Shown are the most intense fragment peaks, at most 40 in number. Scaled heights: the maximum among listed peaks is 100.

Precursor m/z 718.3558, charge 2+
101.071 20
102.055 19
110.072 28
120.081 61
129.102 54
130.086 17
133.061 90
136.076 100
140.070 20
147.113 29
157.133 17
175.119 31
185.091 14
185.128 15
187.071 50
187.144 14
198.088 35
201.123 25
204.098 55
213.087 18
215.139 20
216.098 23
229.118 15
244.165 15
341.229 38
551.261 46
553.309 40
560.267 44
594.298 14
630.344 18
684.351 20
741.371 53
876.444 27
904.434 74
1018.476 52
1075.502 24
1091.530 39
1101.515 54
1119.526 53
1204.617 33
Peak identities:
m/z 133.061: y1
m/z 204.098: y2
m/z 185.128: b2
m/z 341.229: b3
m/z 553.309: b5
m/z 684.351: b6
m/z 741.371: b7
m/z 904.434: b8
m/z 1018.476: b9
m/z 1119.526: b10
m/z 560.267: b10^2+
m/z 187.071: y2-NH3
m/z 1101.515: b10-H2O
m/z 551.261: b10-H2O^2+
m/z 157.133: a2
m/z 876.444: a8
m/z 1091.530: a10
m/z 185.091: internal PD-CO
m/z 187.144: internal TL-CO
m/z 198.088: internal NT-H2O
m/z 213.087: internal PD
m/z 215.139: internal TL
m/z 216.098: internal NT
m/z 136.076: Y immonium
Match: ALRPDMGYNTLAN
Reliability: very high
Molecular formula: C61H98N18O20S
Calculated mass: 1434.6925 Da
Precursor mass error: +3.1 ppm
Share of listed intensity explained: 70%
Bonds covered: 10 of 12
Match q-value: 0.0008
Specificity: one end was not made by the enzyme
Stretches of unproven order: A1-L2, P4-D5

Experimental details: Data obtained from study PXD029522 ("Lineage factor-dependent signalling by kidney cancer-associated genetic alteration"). organism=Homo sapiens. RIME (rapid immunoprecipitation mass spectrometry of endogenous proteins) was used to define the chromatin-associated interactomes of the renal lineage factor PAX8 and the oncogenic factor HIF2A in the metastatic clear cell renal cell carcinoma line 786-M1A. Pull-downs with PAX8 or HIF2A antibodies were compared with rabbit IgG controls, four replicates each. Proteins were cut into peptides with trypsin. The instrument was Q Exactive, and the fragmentation method was HCD.